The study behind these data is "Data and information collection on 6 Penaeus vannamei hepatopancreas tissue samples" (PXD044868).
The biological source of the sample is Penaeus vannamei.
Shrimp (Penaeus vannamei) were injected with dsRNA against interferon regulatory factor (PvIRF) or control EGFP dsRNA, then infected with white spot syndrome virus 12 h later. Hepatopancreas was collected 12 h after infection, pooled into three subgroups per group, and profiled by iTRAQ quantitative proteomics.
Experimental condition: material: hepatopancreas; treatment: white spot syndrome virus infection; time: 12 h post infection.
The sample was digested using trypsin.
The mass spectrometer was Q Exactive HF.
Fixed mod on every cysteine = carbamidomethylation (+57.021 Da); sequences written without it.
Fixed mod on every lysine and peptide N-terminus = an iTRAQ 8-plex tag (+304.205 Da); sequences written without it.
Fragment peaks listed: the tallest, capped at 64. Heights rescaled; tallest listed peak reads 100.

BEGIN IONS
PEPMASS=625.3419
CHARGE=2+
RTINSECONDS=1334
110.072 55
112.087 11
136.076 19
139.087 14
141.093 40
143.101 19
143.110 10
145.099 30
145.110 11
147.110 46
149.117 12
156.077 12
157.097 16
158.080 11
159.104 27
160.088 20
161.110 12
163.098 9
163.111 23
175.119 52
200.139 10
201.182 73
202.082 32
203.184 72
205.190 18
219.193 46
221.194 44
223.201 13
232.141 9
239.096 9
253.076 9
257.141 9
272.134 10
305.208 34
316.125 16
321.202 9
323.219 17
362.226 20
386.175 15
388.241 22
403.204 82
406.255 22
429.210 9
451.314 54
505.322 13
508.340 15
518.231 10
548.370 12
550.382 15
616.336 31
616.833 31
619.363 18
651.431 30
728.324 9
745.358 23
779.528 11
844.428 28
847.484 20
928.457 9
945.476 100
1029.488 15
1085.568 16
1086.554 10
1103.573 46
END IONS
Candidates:
1) TVNLDNNR	99%
Mods: only the fixed ones
Chemical formula: C44[13C]7H88N17[15N]O18
Error: -2.9 ppm
Bonds covered: 6 of 7
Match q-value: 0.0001
Protein: Oplophorus-luciferin 2-monooxygenase non-catalytic subunit (C7M84_006062, A0A423TG08)
Species: Penaeus vannamei
Measured neutral mass: 1248.669 Da
Residues whose order the peaks leave open: none
Ions assigned: 112.087 imm(R-NH3); 175.119 y1; 272.134 y2-NH3; 386.175 y3-NH3; 403.204 y3; 406.255 b1; 505.322 b2; 518.231 y4; 616.336 parent-H2O++; 616.833 parent-NH3++; 619.363 b3; 728.324 y6-NH3; 745.358 y6; 844.428 y7; 847.484 b5